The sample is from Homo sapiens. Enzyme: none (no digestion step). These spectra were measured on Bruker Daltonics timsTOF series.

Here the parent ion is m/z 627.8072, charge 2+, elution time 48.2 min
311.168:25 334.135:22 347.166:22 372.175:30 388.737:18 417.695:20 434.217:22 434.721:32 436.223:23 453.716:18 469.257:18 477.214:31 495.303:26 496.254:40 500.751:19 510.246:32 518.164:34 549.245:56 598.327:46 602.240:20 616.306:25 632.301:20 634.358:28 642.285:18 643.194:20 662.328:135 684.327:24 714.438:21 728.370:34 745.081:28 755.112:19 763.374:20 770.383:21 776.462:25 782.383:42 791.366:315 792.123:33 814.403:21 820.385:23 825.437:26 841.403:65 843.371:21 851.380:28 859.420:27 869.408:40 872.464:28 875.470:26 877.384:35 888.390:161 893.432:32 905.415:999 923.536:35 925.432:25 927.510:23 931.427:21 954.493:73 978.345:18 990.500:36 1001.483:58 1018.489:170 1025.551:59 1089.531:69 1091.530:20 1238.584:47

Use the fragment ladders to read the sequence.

The precursor appears at m/z 627.8072 with charge 2+; its neutral mass is 1253.600 Da.

b series from the N-terminal end, starting value H+ (1.007):
b ion 549.245: +548.238 = unidentified residues
b ion 662.328: +113.083 = L/I
b ion 791.366: +129.038 = E
b ion 905.415: +114.049 = N
b ion 1018.489: +113.074 = L/I
b ion 1089.531: +71.042 = A
(MH+ - H2O) less the final b ion: 147.07 = F

Reading, N- to C-terminus: [gap 548.238]LENLAF (unresolved stretches are given as masses). Read L as L or I.

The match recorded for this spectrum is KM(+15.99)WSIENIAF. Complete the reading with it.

548.238 = KM(+15.99)WS (calculated 548.242)
Peptide mass: 1253.611 Da (calculated).

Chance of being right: 98%
Matched peaks: {"549.245": "b4", "662.328": "b5", "791.366": "b6", "905.415": "b7", "1018.489": "b8", "1089.531": "b9", "598.327": "b5-CH4SO", "841.403": "b7-CH4SO", "888.390": "b7-NH3", "954.493": "b8-CH4SO", "1001.483": "b8-NH3", "500.751": "b8-H2O++", "434.217": "a3", "763.374": "a6", "990.500": "a8"}